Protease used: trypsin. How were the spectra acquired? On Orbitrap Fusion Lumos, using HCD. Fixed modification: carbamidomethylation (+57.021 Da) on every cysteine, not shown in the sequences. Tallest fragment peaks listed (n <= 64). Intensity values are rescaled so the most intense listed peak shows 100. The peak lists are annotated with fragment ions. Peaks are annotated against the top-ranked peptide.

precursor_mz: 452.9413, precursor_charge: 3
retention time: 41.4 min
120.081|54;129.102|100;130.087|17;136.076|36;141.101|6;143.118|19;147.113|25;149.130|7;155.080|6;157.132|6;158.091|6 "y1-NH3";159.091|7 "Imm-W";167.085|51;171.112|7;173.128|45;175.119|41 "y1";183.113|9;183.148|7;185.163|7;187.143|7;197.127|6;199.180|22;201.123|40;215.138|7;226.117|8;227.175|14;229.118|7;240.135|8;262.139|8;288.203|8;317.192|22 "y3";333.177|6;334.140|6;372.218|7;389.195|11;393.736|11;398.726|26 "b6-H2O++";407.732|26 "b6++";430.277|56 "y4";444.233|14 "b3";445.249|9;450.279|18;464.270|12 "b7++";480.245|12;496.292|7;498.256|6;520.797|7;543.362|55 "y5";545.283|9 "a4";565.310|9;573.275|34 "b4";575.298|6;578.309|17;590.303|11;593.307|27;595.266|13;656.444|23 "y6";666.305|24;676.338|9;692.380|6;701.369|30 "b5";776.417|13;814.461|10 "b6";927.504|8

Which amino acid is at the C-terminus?
Arginine, symbol R.

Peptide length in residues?
Peptide length = 11 residues.

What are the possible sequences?
RTWEKLLLAAR
Match probability: 99%
Looks chimeric with: KYGPFVADFADK, charge 3, m/z 453.23; its peaks: y1 (147.113) | y2 (262.139) | y3 (333.177) | y4 (480.245) | b5 (593.307) | y6 (666.305) | b6 (692.380)